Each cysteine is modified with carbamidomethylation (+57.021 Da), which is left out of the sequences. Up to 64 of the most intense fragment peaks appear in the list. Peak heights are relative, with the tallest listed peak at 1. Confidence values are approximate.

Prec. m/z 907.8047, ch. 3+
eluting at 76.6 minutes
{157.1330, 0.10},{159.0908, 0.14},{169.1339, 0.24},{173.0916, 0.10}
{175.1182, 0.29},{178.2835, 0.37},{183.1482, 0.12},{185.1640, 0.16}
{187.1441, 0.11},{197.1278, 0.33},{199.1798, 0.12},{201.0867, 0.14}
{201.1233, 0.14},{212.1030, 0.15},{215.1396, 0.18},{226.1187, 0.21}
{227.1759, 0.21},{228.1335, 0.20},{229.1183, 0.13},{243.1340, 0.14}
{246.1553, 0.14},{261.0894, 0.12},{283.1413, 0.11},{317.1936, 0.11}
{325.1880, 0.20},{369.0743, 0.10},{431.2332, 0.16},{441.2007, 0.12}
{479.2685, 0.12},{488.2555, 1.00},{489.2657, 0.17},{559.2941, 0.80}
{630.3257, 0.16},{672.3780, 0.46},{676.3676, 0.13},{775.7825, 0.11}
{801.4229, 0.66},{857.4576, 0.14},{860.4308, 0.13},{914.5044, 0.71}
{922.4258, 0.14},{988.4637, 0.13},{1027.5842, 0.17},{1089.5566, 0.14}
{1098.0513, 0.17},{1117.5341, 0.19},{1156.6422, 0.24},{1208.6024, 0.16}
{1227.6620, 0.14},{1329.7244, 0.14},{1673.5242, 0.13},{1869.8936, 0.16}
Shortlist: {"GAPVYQAAVMEYLTAEILELAGNAAR": "99%"}
Theoretical neutral mass: 2720.3844 Da
Intensity explained: 67%
Measured neutral mass: 2720.392 Da
Peptide ends: one end was not made by the enzyme
Identified fragments:
169.1339  internal PV-CO
173.0916  internal TA
175.1182  y_1
187.1441  internal LT-CO
197.1278  internal PV
199.1798  internal IL-CO
201.0867  internal AE
215.1396  internal LT
226.1187  b_3
227.1759  internal IL
243.1340  internal EI
246.1553  y_2
261.0894  internal ME
317.1936  y_3
325.1880  b_4
431.2332  y_4
488.2555  b_5
559.2941  y_6
630.3257  internal PVYQAA
672.3780  y_7
801.4229  y_8
857.4576  b_9
914.5044  y_9
1027.5842  y_10
1117.5341  b_11
1156.6422  y_11
1227.6620  y_12

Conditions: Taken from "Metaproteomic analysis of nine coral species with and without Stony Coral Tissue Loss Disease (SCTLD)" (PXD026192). Digestion of the proteins employed trypsin. Recorded on Orbitrap Fusion Lumos.